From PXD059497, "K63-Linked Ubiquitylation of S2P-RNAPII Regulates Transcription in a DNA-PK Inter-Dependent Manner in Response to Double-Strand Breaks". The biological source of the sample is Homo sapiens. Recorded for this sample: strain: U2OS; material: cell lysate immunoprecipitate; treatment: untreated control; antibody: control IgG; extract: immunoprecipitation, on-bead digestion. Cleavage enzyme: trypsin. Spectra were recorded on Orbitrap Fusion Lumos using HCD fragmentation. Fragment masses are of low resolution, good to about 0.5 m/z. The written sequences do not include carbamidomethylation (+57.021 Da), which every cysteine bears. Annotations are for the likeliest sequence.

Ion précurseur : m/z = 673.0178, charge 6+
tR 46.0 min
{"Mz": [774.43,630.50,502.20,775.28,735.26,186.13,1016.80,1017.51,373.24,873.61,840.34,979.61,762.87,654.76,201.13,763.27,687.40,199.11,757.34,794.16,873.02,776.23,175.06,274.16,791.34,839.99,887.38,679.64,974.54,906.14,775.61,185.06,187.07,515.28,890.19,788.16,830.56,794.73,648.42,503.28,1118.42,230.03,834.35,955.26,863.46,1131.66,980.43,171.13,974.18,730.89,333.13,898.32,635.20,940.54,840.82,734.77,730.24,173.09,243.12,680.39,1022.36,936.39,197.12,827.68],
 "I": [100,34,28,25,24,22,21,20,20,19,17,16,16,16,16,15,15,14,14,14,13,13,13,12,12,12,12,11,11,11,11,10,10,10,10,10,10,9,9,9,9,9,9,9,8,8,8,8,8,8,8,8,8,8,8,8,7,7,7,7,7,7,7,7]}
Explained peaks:
ion	m/z
y7	774.43
y5	630.50
y4	502.20
y7 13C	775.28
b2	186.13
b28^3	1016.80
y3	373.24
b18^2	979.61
y6	687.40
y7-17	757.34
y1	175.06
y2	274.16
y8	887.38
b25^3	906.14
y4 13C	503.28
y15^2	827.68
Best hit: GKDTNGSQFFITTKPTPHLDGHHVVFGQVISGQEVVR [near certain, 99%]
Mods: none | Calculated mass: 4032.0606 Da | Error: +0.6 ppm | Explained intensity: 41% | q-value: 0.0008 | Protein match: Peptidyl-prolyl cis-trans isomerase G (PPIG, Q13427) | Protein positions: 116-152 | Precursor neutral mass: 4032.063 Da